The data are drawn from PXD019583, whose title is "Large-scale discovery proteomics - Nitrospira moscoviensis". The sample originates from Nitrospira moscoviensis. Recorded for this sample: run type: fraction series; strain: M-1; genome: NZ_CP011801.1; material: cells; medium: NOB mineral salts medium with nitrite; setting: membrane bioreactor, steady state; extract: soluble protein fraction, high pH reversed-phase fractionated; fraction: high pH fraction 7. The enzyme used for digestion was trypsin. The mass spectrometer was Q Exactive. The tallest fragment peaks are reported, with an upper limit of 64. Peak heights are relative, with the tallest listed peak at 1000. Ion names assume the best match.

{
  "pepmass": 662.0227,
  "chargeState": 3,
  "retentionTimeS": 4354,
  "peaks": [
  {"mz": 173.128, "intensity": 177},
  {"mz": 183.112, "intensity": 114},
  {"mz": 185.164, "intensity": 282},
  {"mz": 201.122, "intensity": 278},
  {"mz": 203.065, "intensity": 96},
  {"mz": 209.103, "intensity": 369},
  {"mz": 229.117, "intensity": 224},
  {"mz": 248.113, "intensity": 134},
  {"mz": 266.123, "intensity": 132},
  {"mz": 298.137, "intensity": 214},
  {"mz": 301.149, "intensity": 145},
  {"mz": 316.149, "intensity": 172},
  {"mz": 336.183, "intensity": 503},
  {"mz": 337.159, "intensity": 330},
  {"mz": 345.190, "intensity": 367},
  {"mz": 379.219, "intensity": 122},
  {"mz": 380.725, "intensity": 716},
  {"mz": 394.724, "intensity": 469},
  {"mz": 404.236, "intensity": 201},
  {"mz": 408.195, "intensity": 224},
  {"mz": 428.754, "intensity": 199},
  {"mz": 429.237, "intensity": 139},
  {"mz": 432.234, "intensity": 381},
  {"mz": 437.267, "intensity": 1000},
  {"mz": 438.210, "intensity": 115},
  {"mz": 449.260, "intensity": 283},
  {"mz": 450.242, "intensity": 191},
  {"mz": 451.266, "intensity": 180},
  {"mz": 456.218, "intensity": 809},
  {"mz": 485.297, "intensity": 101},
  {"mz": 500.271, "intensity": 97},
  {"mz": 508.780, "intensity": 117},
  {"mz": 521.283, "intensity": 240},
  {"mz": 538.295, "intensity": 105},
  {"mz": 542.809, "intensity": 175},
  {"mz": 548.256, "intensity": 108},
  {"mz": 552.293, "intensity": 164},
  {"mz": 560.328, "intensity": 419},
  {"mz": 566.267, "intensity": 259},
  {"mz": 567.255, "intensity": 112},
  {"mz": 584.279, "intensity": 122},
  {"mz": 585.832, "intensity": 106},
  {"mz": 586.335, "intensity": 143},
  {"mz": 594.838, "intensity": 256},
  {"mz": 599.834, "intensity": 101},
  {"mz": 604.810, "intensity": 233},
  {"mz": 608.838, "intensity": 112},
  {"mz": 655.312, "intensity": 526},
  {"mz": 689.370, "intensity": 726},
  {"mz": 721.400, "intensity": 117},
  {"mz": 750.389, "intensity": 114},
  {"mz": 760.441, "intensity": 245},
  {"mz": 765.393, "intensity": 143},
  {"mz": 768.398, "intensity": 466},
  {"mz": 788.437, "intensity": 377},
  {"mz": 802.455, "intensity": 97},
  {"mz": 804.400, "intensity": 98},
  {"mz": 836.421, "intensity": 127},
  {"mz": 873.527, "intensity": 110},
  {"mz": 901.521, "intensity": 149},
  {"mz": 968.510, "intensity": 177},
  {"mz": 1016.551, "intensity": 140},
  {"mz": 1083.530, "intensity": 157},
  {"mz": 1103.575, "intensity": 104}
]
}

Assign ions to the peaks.
456.218 y5
584.279 y6
655.312 y7
768.398 y8
968.510 y10
1083.530 y11
432.234 b3
560.328 b4
689.370 b5
345.190 b5++
788.437 b6
394.724 b6++
901.521 b7
451.266 b7++
1016.551 b8
508.780 b8++
1103.575 b9
552.293 b9++
608.838 b10++
301.149 y4-H2O
438.210 y5-H2O
566.267 y6-H2O
567.255 y6-NH3
750.389 y8-H2O
336.183 b5-H2O++
500.271 b8-NH3++
599.834 b10-H2O++
404.236 a3
760.441 a6
873.527 a7
173.128 internal SL-CO
183.112 internal SL-H2O
201.122 internal SL
203.065 internal DS
209.103 internal HA
229.117 internal EV
266.123 internal QH
298.137 internal IDS-H2O
316.149 internal IDS
337.159 internal AQH
408.195 internal AQHA
450.242 internal LAQH

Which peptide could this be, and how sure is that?
RQFKEVIDSLLAQHAGTA - 0.99

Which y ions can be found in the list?
y5, y6, y7, y8, y10 and y11.

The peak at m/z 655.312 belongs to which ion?
Ion y7 is the peak at m/z 655.312: the last 7 residues (AQHAGTA), charge 1+.

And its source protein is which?
Thioredoxin (trxA, A0A0K2GBA9), residues 115 to 132.

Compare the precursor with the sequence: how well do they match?
Calculated m/z: 662.0252; error: -3.8 ppm.